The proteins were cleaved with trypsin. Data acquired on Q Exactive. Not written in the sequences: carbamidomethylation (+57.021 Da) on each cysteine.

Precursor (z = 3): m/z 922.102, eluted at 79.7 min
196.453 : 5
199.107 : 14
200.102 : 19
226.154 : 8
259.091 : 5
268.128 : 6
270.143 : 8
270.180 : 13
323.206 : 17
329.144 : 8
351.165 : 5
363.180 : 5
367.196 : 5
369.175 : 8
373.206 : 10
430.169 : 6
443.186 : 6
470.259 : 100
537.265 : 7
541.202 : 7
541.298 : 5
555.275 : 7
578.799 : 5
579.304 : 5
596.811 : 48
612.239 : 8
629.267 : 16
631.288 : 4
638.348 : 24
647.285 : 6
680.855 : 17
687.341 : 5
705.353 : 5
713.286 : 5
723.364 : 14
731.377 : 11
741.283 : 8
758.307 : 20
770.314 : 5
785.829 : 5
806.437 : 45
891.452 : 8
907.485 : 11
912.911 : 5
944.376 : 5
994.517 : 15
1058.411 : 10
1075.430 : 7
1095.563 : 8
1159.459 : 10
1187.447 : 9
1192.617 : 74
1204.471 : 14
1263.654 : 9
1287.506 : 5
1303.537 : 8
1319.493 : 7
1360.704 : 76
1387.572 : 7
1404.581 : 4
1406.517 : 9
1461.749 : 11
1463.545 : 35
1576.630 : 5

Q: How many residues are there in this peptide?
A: Number of residues: 26.

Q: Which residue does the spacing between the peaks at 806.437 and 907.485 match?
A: It works out to 101.048, which fits threonine (T) (residue mass 101.048).

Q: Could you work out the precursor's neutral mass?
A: 2763.284 Da, from (m/z − 1.00728) × 3.

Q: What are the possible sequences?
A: {"AQENWESTEEVTPAPTSTPAPAPPKE": "firm"}

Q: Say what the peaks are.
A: 199.107 is int. TP, 200.102 is b2, 226.154 is int. PK, 259.091 is int. EE, 270.143 is int. TPA, 323.206 is int. PPK, 329.144 is b3, 367.196 is int. TPAP, 373.206 is y3, 430.169 is int. ENW, 443.186 is b4, 470.259 is y4, 541.298 is y5, 555.275 is int. PAPTST, 596.811 is y12 2+, 612.239 is b5-NH3, 629.267 is b5, 638.348 is y6, 680.855 is y14 2+, 731.377 is y15 2+, 741.283 is b6-NH3, 758.307 is b6, 806.437 is y8, 907.485 is y9, 994.517 is y10, 1058.411 is b9-NH3, 1075.430 is b9, 1095.563 is y11, 1187.447 is b10-NH3, 1192.617 is y12, 1204.471 is b10, 1263.654 is y13, 1303.537 is b11, 1360.704 is y14, 1404.581 is b12, 1461.749 is y15

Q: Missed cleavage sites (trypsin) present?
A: Missed sites: 1, after K25.

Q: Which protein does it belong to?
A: ubiquitinyl hydrolase 1 (USP9X, A0A671XWB2), residues 2591 to 2616.

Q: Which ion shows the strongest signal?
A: m/z 470.259 corresponds to y4, i.e. the last 4 residues (PPKE), charge 1+.

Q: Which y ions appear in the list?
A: y3, y4, y5, y6, y8, y9, y10, y11, y12, y13, y14 and y15.